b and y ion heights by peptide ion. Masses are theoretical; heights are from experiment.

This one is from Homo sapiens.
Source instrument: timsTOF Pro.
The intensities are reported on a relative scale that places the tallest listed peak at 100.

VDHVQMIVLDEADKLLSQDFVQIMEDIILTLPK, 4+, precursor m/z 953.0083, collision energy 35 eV
244.17 -> I=49 "y2"
352.16 -> I=40 "b3"
357.25 -> I=67 "y3"
451.23 -> I=40 "b4"
458.30 -> I=31 "y4"
461.74 -> I=82 "b8(2+)"
571.38 -> I=32 "y5"
579.29 -> I=59 "b5"
586.83 -> I=61 "y10(2+)"
643.38 -> I=39 "y11(2+)"
684.47 -> I=41 "y6"
707.40 -> I=46 "y12(2+)"
710.33 -> I=56 "b6"
756.94 -> I=47 "y13(2+)"
797.55 -> I=62 "y7"
823.41 -> I=38 "b7"
853.94 -> I=73 "b15(2+)"
910.48 -> I=51 "b16(2+)"
912.58 -> I=26 "y8"
922.48 -> I=40 "b8"
954.00 -> I=100 "b17(2+)"
1018.03 -> I=38 "b18(2+)"
1035.57 -> I=18 "b9"
1041.62 -> I=54 "y9"
1075.54 -> I=55 "b19(2+)"
1149.08 -> I=100 "b20(2+)"
1150.59 -> I=14 "b10"
1172.66 -> I=19 "y10"
1172.66 -> I=33 "y20(2+)"
1198.61 -> I=60 "b21(2+)"
1262.64 -> I=31 "b22(2+)"
1285.74 -> I=30 "y11"

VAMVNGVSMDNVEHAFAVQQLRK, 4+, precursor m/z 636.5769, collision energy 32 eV
302.15 -> I=18 "b3"
401.22 -> I=32 "b4"
416.30 -> I=16 "y3"
495.30 -> I=18 "y8(2+)"
515.26 -> I=23 "b5"
530.82 -> I=68 "y9(2+)"
544.36 -> I=23 "y4"
572.29 -> I=20 "b6"
599.35 -> I=36 "y10(2+)"
663.87 -> I=15 "y11(2+)"
671.35 -> I=16 "b7"
672.42 -> I=24 "y5"
713.40 -> I=15 "y12(2+)"
758.39 -> I=9 "b8"
770.42 -> I=34 "y13(2+)"
771.48 -> I=15 "y6"
827.94 -> I=47 "y14(2+)"
842.52 -> I=11 "y7"
893.46 -> I=26 "y15(2+)"
936.97 -> I=100 "y16(2+)"
986.51 -> I=20 "y17(2+)"
989.59 -> I=27 "y8"
1000.47 -> I=18 "b19(2+)"
1004.45 -> I=14 "b10"
1015.02 -> I=33 "y18(2+)"
1060.63 -> I=26 "y9"
1072.04 -> I=22 "y19(2+)"
1118.50 -> I=8 "b11"
1121.57 -> I=11 "y20(2+)"
1197.69 -> I=11 "y10"
1326.73 -> I=17 "y11"

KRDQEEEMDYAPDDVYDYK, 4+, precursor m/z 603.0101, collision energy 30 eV
310.18 -> I=51 "y2"
329.17 -> I=18 "b5(2+)"
400.23 -> I=18 "b3"
425.20 -> I=19 "y3"
458.21 -> I=15 "b7(2+)"
507.72 -> I=51 "y8(2+)"
523.73 -> I=22 "b8(2+)"
528.29 -> I=17 "b4"
581.25 -> I=100 "b9(2+)"
588.27 -> I=18 "y4"
624.77 -> I=20 "y10(2+)"
657.33 -> I=11 "b5"
662.78 -> I=26 "b10(2+)"
687.33 -> I=14 "y5"
698.30 -> I=29 "b11(2+)"
786.37 -> I=18 "b6"
802.36 -> I=22 "y6"
861.85 -> I=29 "b14(2+)"
915.42 -> I=11 "b7"
917.39 -> I=18 "y7"
1014.44 -> I=29 "y8"
1046.46 -> I=9 "b8"
1161.48 -> I=10 "b9"

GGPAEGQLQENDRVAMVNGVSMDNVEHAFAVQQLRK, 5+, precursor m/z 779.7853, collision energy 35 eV
212.10 -> I=38 "b3"
283.14 -> I=52 "b4"
303.21 -> I=57 "y2"
412.18 -> I=58 "b5"
416.30 -> I=20 "y3"
469.20 -> I=34 "b6"
530.82 -> I=22 "y9(2+)"
544.36 -> I=53 "y4"
597.26 -> I=51 "b7"
599.35 -> I=22 "y10(2+)"
663.87 -> I=53 "y11(2+)"
672.42 -> I=18 "y5"
710.35 -> I=9 "b8"
713.40 -> I=50 "y12(2+)"
726.35 -> I=32 "b14(2+)"
761.87 -> I=60 "b15(2+)"
770.42 -> I=35 "y13(2+)"
771.48 -> I=40 "y6"
827.39 -> I=27 "b16(2+)"
827.94 -> I=46 "y14(2+)"
838.41 -> I=9 "b9"
842.52 -> I=46 "y7"
876.92 -> I=25 "b17(2+)"
893.46 -> I=72 "y15(2+)"
933.94 -> I=38 "b18(2+)"
936.97 -> I=100 "y16(2+)"
962.45 -> I=32 "b19(2+)"
986.51 -> I=27 "y17(2+)"
989.59 -> I=38 "y8"
1011.99 -> I=25 "b20(2+)"
1015.02 -> I=38 "y18(2+)"
1060.63 -> I=20 "y9"
1072.04 -> I=47 "y19(2+)"
1197.69 -> I=20 "y10"
1285.09 -> I=36 "b25(2+)"
1326.73 -> I=17 "y11"